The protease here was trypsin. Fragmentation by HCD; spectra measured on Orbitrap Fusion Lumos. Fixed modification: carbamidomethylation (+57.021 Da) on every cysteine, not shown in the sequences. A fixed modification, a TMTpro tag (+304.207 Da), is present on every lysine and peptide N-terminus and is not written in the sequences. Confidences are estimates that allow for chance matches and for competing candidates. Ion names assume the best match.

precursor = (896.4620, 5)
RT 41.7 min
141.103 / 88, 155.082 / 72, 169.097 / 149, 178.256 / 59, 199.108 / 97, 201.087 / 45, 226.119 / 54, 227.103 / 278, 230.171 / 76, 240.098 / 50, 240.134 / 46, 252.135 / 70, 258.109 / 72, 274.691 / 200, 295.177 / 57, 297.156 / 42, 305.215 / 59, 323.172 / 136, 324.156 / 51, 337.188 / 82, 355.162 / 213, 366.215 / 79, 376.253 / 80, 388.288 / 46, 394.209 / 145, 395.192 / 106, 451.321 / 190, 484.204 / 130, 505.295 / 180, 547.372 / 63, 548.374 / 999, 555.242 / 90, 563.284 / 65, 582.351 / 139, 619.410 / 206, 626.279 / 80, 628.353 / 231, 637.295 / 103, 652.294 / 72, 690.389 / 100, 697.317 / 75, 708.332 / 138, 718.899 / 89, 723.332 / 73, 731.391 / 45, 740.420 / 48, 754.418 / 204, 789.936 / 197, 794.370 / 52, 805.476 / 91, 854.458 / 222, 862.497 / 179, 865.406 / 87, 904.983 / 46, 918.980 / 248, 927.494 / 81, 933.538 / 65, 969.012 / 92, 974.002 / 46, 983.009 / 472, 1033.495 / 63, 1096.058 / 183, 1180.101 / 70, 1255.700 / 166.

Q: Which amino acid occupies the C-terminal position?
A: Lysine, K.

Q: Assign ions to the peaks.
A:
| m/z | ion |
|---|---|
| 141.103 | int(PA-CO) |
| 155.082 | int(PG) |
| 169.097 | int(PA) |
| 199.108 | int(EP-CO) |
| 201.087 | int(AE) |
| 226.119 | int(QP) |
| 227.103 | int(EP) |
| 240.098 | int(EQ-H2O) |
| 240.134 | int(APA) |
| 252.135 | int(PGP) |
| 258.109 | int(EQ) |
| 274.691 | y2++ |
| 297.156 | int(AAPG) |
| 305.215 | whole tag |
| 323.172 | int(APGP) |
| 324.156 | int(PEP) |
| 337.188 | int(PAPA) |
| 355.162 | int(EQP) |
| 366.215 | y4-NH3++ |
| 376.253 | b1 |
| 394.209 | int(PGPAA) |
| 395.192 | int(PEPA) |
| 451.321 | y1 |
| 484.204 | int(EEQP) |
| 505.295 | b2 |
| 548.374 | y2 |
| 555.242 | int(PEQEA) |
| 563.284 | int(PEPAPA) |
| 582.351 | b5++ |
| 619.410 | y3 |
| 626.279 | int(PEQEAA) |
| 628.353 | y11++ |
| 652.294 | int(PAPEQE) |
| 690.389 | b7++ |
| 718.899 | b8++ |
| 731.391 | b4 |
| 754.418 | b9++ |
| 789.936 | b10++ |
| 805.476 | y5 |
| 854.458 | b11++ |
| 862.497 | y6 |
| 918.980 | b12++ |
| 933.538 | y7 |
| 974.002 | b13-H2O++ |
| 983.009 | b13++ |
| 1096.058 | b15++ |
| 1180.101 | b17++ |
| 1255.700 | y11 |

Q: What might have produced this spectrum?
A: AEPEKSEGAAEEQPEPAPAPEQEAAAPGPAAGGEAPK
Estimated probability: 0.99

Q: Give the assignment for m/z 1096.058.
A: It is b15++ at m/z 1096.058: the first 15 residues (AEPEKSEGAAEEQPE), charge 2+.

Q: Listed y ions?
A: y1, y2, y3, y5, y6, y7 and y11.